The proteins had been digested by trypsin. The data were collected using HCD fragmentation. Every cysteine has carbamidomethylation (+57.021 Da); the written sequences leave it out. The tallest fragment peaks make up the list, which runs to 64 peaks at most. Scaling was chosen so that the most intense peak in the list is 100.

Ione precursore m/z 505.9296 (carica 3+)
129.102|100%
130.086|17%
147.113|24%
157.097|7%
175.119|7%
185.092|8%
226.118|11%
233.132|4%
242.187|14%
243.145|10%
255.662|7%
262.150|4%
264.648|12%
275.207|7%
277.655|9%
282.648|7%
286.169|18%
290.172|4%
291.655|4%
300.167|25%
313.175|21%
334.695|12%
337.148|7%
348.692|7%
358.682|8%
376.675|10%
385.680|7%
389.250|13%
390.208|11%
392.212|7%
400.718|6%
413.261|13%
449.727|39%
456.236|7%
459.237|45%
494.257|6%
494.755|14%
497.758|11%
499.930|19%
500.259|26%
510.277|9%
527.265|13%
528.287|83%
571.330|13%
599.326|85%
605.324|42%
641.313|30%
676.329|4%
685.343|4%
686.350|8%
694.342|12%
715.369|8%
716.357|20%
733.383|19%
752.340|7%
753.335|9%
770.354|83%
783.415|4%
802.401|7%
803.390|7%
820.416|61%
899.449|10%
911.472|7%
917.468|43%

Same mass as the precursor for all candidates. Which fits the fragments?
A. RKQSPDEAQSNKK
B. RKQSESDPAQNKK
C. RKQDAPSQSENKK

Option C.

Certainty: fairly confident, 90%
Matched peaks: y1-H2O = 129.102, y1-NH3 = 130.086, y1 = 147.113, internal-PS-CO = 157.097, internal-PS = 185.092, internal-NK = 243.145, b4++ = 264.648, y2 = 275.207, b5-NH3++ = 291.655, b5++ = 300.167, b6++ = 348.692, y6-NH3++ = 358.682, y3 = 389.250, b7++ = 392.212, b3 = 413.261, b8++ = 456.236, y8++ = 459.237, y9++ = 494.755, prec-H2O+++ = 499.930, prec-NH3+++ = 500.259, b4-H2O = 510.277, b4 = 528.287, a5 = 571.330, b5 = 599.326, y5 = 605.324, b12++ = 685.343, y6-H2O = 715.369, y6-NH3 = 716.357, y6 = 733.383, b7 = 783.415, y7-H2O = 802.401, y7-NH3 = 803.390, y7 = 820.416, y8-H2O = 899.449, b8 = 911.472, y8 = 917.468